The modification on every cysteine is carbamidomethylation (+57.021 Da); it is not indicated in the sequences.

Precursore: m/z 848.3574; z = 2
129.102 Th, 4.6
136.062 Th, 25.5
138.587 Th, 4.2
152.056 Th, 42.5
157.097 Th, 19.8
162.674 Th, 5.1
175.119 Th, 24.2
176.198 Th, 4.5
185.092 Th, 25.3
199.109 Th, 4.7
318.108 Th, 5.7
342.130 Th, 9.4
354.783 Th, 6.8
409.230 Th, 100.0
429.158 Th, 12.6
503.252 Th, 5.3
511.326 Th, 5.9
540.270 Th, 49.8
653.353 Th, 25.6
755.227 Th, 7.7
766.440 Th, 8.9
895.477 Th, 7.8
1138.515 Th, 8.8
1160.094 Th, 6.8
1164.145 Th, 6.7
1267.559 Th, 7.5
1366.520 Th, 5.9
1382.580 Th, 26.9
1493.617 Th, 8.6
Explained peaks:
175.12 → y1 +R
409.23 → y3 +PH
540.27 → y4 +M
653.35 → y5 +L
766.44 → y6 +L
895.48 → y7 +E
1138.52 → y8 +Y[Phospho]
1267.56 → y9 +E
1382.58 → y10 +D
185.09 → b2 +SP
429.16 → b4 +ED
1493.62 → y11-H2O
1366.52 → b11-H2O
157.10 → a2
342.13 → internal PED
Best candidate: SPEDEY[Phospho]ELLMPHR
Assignment confidence: 0.99
Formula: C70H107N18O27PS; Matched intensity: 72%; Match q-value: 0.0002; Taxon: Homo sapiens; Order not fixed by the main ion series: S1-P2, P11-H12

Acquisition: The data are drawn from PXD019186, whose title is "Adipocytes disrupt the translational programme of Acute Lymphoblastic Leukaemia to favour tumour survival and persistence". The biological material was derived from Homo sapiens. The sample: strain: Nalm-6; material: leukaemia cells isolated from co-culture; health: acute lymphoblastic leukaemia; medium: RPMI 1640 with 10% FBS; extract: phosphopeptides (TiO2 enrichment). The proteins underwent trypsin digestion. Acquisition instrument: Q Exactive.